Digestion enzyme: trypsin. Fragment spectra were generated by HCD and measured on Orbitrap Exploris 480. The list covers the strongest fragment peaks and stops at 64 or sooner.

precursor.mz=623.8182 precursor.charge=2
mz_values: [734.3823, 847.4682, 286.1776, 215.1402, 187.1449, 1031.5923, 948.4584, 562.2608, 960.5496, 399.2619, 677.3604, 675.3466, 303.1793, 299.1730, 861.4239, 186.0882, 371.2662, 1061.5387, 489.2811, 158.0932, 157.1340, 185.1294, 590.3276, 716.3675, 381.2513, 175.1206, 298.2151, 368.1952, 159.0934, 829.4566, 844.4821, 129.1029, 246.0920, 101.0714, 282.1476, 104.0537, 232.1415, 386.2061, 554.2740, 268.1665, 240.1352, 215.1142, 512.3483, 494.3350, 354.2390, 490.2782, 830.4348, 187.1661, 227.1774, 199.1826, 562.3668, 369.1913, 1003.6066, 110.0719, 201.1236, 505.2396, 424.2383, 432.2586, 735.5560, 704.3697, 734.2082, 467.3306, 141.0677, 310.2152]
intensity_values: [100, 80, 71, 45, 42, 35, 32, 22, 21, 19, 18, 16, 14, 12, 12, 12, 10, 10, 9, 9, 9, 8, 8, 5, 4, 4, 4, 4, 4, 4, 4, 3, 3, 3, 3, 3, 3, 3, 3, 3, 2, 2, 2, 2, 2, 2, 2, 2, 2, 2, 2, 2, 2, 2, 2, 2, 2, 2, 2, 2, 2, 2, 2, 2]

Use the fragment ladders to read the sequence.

At charge 2+, a precursor m/z of 623.8182 gives a neutral mass of 1245.622 Da.

y series (read from the C-terminus; start 19.018, water plus a proton):
y1 175.1206: +156.1028 = R
y2 303.1793: +128.0587 = Q
y4 505.2396: +202.0603 = possibly A + M, or C + V, or D + S
y5 562.2608: +57.0212 = G
y6 675.3466: +113.0858 = L/I
y7 861.4239: +186.0773 = W
y8 948.4584: +87.0345 = S
y9 1061.5387: +113.0803 = L/I
Remaining mass between the last y ion and MH+: 185.09 = possibly A + N, or G + Q

Beginning at a proton (1.007), read the b ions from the N-terminus:
b2 186.0882: +185.0809 = possibly A + N, or G + Q
b3 299.1730: +113.0848 = L/I
b4 386.2061: +87.0331 = S

Sequence with mass gaps: [185.0809]LSWLG[202.0603]QR. I and L are not distinguished.

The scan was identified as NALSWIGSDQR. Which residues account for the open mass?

NA weighs 185.080, for the gap of 185.0809.
SD weighs 202.059, for the gap of 202.0603.
Calculated mass 1245.610 Da; observed 1245.622 Da.

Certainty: firm, 99%
Ion assignments:
| m/z | ion |
|---|---|
| 175.1206 | y1 |
| 303.1793 | y2 |
| 505.2396 | y4 |
| 562.2608 | y5 |
| 675.3466 | y6 |
| 861.4239 | y7 |
| 948.4584 | y8 |
| 1061.5387 | y9 |
| 186.0882 | b2 |
| 299.1730 | b3 |
| 386.2061 | b4 |
| 282.1476 | b3-17 |
| 368.1952 | b4-18 |
| 554.2740 | b5-18 |
| 158.0932 | a2 |
| 101.0714 | imm(Q) |
| 159.0934 | imm(W) |
Looks chimeric with: TLAILGSTGSIGR [z=2] - b2 215.1402, y2 232.1415, b3 286.1776, b4 399.2619, y4 432.2586, y5 489.2811, b5 512.3483, y6 590.3276, y7 677.3604, y8 734.3823, y9 847.4682, y10 960.5496, y11 1031.5923